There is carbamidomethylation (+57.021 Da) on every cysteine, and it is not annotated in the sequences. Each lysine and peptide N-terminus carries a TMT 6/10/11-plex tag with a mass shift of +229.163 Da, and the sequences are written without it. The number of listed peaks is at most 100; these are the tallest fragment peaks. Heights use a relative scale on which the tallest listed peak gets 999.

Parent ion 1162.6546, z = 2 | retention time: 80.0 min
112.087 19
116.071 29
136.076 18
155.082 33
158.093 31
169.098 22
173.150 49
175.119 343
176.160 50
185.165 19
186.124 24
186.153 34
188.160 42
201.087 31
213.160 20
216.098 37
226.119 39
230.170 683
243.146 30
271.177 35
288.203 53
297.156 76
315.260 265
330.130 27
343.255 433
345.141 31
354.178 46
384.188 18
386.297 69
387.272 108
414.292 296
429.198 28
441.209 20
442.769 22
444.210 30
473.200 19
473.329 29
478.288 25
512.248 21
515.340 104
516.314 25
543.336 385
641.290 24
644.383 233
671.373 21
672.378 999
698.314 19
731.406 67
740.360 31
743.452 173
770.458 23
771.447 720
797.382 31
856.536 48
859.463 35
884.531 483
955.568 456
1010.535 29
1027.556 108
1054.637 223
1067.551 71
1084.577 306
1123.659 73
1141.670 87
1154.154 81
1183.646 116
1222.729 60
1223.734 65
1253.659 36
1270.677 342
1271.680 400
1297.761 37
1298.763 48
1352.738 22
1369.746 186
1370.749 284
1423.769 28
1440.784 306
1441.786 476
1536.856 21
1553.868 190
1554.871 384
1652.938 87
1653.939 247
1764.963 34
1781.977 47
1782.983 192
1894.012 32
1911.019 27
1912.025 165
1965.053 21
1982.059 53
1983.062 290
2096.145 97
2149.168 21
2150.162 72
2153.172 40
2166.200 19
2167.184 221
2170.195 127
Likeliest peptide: LAEEVIAVSVGPAQSQEVIR - very high, 99%
Modifications: only the fixed ones | Chemical formula: C99[13C]4H175N26[15N]O33 | Calculated mass: 2323.2950 Da | Share of listed intensity explained: 81% | Backbone bonds with an ion: 17 of 19 | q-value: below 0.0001 | Protein match: Electron transfer flavoprotein subunit beta (Etfb, Q8MR58) | Taxon: Drosophila melanogaster
Interpreted peaks:
ion	m/z
imm(R-NH3)	112.087
int. GP	155.082
y1-NH3	158.093
int. PA	169.098
y1	175.119
int. VI-CO	185.165
int. AE	201.087
int. VI	213.160
int. QS	216.098
int. GPA	226.119
cleaved tag	230.170
y2-NH3	271.177
y2	288.203
int. PAQ	297.156
a1	315.260
int. AEE	330.130
b1	343.255
int. SQE	345.141
int. GPAQ	354.178
int. PAQS	384.188
a2	386.297
y3	387.272
b2	414.292
int. AEEV	429.198
int. SQEV	444.210
int. QSQE	473.200
int. PAQSQ	512.248
a3	515.340
y4	516.314
b3	543.336
int. PAQSQE	641.290
a4	644.383
b4	672.378
y6	731.406
a5	743.452
b5	771.447
a6	856.536
y7	859.463
b6	884.531
b7	955.568
y9-NH3	1010.535
y9	1027.556
b8	1054.637
y10-NH3	1067.551
y10	1084.577
b9-H2O	1123.659
b9	1141.670
p-NH3²⁺	1154.154
y11	1183.646
b10-H2O	1222.729
b10-H2O M+1	1223.734
y12-NH3	1253.659
y12	1270.677
y12 M+1	1271.680
b11	1297.761
b11 M+1	1298.763
y13	1369.746
y13 M+1	1370.749
y14-NH3	1423.769
y14	1440.784
y14 M+1	1441.786
y15	1553.868
y16	1652.938
y17-NH3	1764.963
y17	1781.977
y18-NH3	1894.012
y18	1911.019
y19	1982.059

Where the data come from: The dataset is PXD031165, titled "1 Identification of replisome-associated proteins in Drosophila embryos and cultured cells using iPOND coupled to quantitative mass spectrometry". Sampled organism(s): Drosophila melanogaster. Conditions of this sample: extract: iPOND streptavidin pull-down of EdU-labelled nascent chromatin; multiplexed conditions: EdU pulse and thymidine chase replicates. Digestion enzyme: trypsin. The method of fragmentation was HCD.